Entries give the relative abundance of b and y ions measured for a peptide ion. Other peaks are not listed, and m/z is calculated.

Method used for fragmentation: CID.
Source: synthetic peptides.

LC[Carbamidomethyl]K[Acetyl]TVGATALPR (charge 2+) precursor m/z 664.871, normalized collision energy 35
685.40  999 <y7>
272.17  460 <y2>
885.52  440 <y9>
1055.62  410 <y10>
644.34  340 <b5>
557.34  330 <y5>
1057.57  320 <b10>
784.47  300 <y8>
385.26  260 <y3>
608.33  220 <y11^2>
444.23  190 <b3>
456.29  180 <y4>
628.38  160 <y6>
545.28  130 <b4>
772.40  130 <b7>
944.49  130 <b9>
528.31  110 <y10^2>
274.12  90 <b2>
701.37  80 <b6>
873.45  70 <b8>
529.29  30 <b10^2>
577.82  30 <b11^2>
1154.62  30 <b11>
386.70  20 <b7^2>
472.75  10 <b9^2>

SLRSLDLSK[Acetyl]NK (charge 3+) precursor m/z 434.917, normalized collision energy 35
518.29  999 <y4>
393.23  569 <b7^2>
672.37  430 <b6>
336.69  380 <b6^2>
316.19  350 <y5^2>
551.81  350 <y9^2>
631.38  220 <y5>
259.65  160 <y4^2>
557.34  160 <b5>
261.16  150 <y2>
201.12  130 <b2>
373.71  90 <y6^2>
746.40  90 <y6>
785.45  90 <b7>
279.17  80 <b5^2>
521.80  70 <b9^2>
431.26  50 <y3>
357.22  40 <b3>
444.26  20 <b4>
473.76  20 <y8^2>
578.82  20 <b10^2>
147.11  10 <y1>
216.13  10 <y3^2>
608.36  10 <y10^2>

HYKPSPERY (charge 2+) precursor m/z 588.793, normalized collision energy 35
748.36  999 <y6>
301.13  679 <b2>
876.46  559 <y7>
429.22  110 <b3>
520.26  100 <y8^2>
498.26  90 <b8^2>
1039.52  60 <y8>
438.73  50 <y7^2>
338.18  40 <y2>
564.28  40 <y4>
839.40  30 <b7>
651.31  20 <y5>
374.68  10 <y6^2>

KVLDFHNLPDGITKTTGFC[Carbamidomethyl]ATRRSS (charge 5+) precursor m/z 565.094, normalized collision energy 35
618.98  999 <y17^3>
548.28  568 <y15^3>
456.28  295 <b4>
622.30  272 <y11^2>
694.68  272 <y19^3>
927.96  182 <y17^2>
656.67  159 <y18^3>
419.20  114 <y7^2>
613.33  114 <b17^3>
686.34  114 <y12^2>
457.90  91 <y12^3>
491.58  91 <y13^3>
736.87  91 <y13^2>
285.49  68 <b7^3>
427.73  68 <b7^2>
521.25  68 <y9^2>
590.31  68 <b10^2>
740.41  68 <b6>
571.77  45 <y10^2>
586.62  45 <y16^3>
677.37  45 <y6>
725.89  45 <b13^2>
821.92  45 <y15^2>
827.74  45 <y22^3>
370.71  23 <b6^2>
603.35  23 <b5>
879.43  23 <y16^2>

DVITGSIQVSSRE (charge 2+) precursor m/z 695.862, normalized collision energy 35
622.34  999 <b12^2>
588.81  444 <y11^2>
478.23  382 <y4>
686.37  370 <b7>
913.50  333 <b9>
1063.54  308 <y10>
705.35  271 <y6>
962.49  247 <y9>
577.29  222 <y5>
1000.53  222 <b10>
391.19  185 <y3>
429.23  136 <b4>
532.27  136 <y10^2>
814.43  136 <b8>
818.44  123 <y7>
573.29  111 <b6>
905.47  111 <y8>
1243.66  111 <b12>
328.19  99 <b3>
304.16  74 <y2>
638.35  62 <y12^2>
215.10  49 <b2>
1087.56  49 <b11>
486.26  37 <b5>
1176.62  37 <y11>
453.24  25 <y8^2>

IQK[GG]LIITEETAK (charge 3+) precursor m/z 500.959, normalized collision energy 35
678.33  999 <y6>
412.27  549 <b6^2>
396.21  470 <y7^2>
710.46  450 <b5>
791.41  360 <y7>
577.28  350 <y5>
355.73  280 <b5^2>
339.67  220 <y6^2>
630.36  220 <y10^2>
448.24  200 <y4>
462.80  200 <b7^2>
597.37  150 <b4>
694.39  130 <y11^2>
242.15  110 <b2>
484.29  100 <b3>
823.54  90 <b6>
299.19  70 <b4^2>
452.75  70 <y8^2>
527.32  70 <b8^2>
319.20  50 <y3>
642.36  40 <b10^2>
904.50  40 <y8>
147.11  30 <y1>
242.65  30 <b3^2>
591.84  20 <b9^2>
509.29  10 <y9^2>